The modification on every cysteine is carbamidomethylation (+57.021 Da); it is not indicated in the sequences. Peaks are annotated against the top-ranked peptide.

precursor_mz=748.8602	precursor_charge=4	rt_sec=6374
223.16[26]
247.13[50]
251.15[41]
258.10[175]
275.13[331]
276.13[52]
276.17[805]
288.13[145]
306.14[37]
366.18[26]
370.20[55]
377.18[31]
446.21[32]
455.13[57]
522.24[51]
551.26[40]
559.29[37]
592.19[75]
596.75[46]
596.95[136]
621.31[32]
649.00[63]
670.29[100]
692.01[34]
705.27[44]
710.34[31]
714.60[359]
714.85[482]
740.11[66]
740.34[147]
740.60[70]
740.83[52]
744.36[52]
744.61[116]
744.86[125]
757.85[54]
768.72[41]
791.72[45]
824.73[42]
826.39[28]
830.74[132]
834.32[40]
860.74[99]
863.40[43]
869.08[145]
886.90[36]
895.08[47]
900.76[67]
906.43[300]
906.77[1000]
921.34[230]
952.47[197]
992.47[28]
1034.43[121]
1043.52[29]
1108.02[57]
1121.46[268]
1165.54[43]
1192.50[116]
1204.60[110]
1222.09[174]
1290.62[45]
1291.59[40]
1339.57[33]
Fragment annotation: 276.17 is y2 | 522.24 is y4 | 621.31 is y5 | 863.40 is y7 | 992.47 is y8 | 1204.60 is y10 | 649.00 is y16+++ | 692.01 is y17+++ | 768.72 is y19+++ | 830.74 is y21+++ | 869.08 is y22+++ | 906.77 is y23+++ | 952.47 is y24+++ | 714.60 is y24++++ | 275.13 is b2 | 596.95 is b15+++ | 906.43 is b23+++ | 366.18 is y6-H2O++ | 370.20 is b3-H2O | 247.13 is a2 | 744.36 is parent-H2O++++ | 744.61 is parent-NH3++++ | 223.16 is int HL-CO | 251.15 is int HL | 714.85 is y24++++ isotope | 744.86 is parent-NH3++++ isotope
Proposed peptide: HHLDGETEEERIRADIVENQVMDTR
Certainty: firm
Formula: C122H198N40O46S
Precursor error: +0.4 ppm
Bond coverage: 13 of 24
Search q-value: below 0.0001
Protein match: Glutathione S-transferase Mu 1 (Gstm1, P10649)
Species: Mus musculus
Measured neutral mass: 2991.412 Da
Order not fixed by the main ion series: G5-E6, T7-E8, E10-D15, I16-V17, N19-Q20, M22-D23, T24-R25

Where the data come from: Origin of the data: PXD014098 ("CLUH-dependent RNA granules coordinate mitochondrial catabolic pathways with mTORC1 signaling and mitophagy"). Sample: Mus musculus. Recorded for this sample: material: primary hepatocytes; genotype: liver-specific Cluh knockout. The proteins were cleaved with trypsin. Tandem mass spectra were obtained on Q Exactive by means of HCD fragmentation.